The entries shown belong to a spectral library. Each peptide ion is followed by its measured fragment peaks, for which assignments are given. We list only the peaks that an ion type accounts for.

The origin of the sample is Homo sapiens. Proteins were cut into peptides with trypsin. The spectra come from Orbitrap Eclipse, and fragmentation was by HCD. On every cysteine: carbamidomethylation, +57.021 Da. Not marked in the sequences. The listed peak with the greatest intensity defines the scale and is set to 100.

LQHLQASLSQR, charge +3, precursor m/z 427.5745
110.071 -> I=80 imm H
158.092 -> I=23 y1-NH3+
175.119 -> I=100 y1+
362.184 -> I=44 b3-NH3+
379.211 -> I=18 b3+
381.199 -> I=37 b7-NH3++
390.209 -> I=30 y3+
475.274 -> I=13 b4-NH3+
503.294 -> I=15 y4+
590.325 -> I=24 y5+
661.370 -> I=17 y6+
789.419 -> I=17 y7+
P(correct): 99%

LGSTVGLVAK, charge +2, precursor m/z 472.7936
84.081 -> I=43 imm K-NH3
86.097 -> I=100 imm L/I
129.103 -> I=57 y1-H2O+
130.086 -> I=19 y1-NH3+
143.118 -> I=13 a2+
147.113 -> I=38 y1+
171.113 -> I=32 b2+
240.134 -> I=14 b3-H2O+
258.144 -> I=21 b3+
317.219 -> I=13 y3+
487.328 -> I=24 y5+
586.398 -> I=16 y6+
P(correct): 99%

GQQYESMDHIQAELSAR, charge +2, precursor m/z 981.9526
110.072 -> I=11 imm H
136.076 -> I=21 imm Y
169.061 -> I=24 b2-NH3+
175.119 -> I=31 y1+
186.087 -> I=51 b2+
297.121 -> I=35 b3-NH3+
314.147 -> I=33 b3+
446.275 -> I=45 y4+
575.319 -> I=22 y5+
646.355 -> I=64 y6+
774.413 -> I=86 y7+
887.496 -> I=50 y8+
1024.557 -> I=89 y9+
1025.556 -> I=100 y9+ iso1
1076.413 -> I=23 b9+
1139.584 -> I=31 y10+
1357.666 -> I=19 y12+
P(correct): 99%

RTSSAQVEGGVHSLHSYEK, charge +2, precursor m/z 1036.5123
110.071 -> I=11 imm H
327.184 -> I=17 b3-H2O+
526.251 -> I=45 y4+
605.307 -> I=18 b12++
639.812 -> I=25 b13-H2O++
645.294 -> I=18 y5-H2O+
648.821 -> I=30 b13++
663.313 -> I=51 y5+
696.857 -> I=22 b14-NH3++
773.902 -> I=28 b15++
776.400 -> I=18 y6+
808.404 -> I=41 b16-H2O++
817.397 -> I=26 b16++
859.430 -> I=39 b8+
863.439 -> I=21 y7+
889.930 -> I=21 b17-H2O++
898.949 -> I=20 b17++
899.435 -> I=22 b9-NH3+
963.458 -> I=51 b18++
1000.487 -> I=22 y8+
1027.505 -> I=63 parent-H2O++
1028.009 -> I=100 parent-NH3++
1072.535 -> I=38 b11+
1209.596 -> I=34 b12+
P(correct): 99%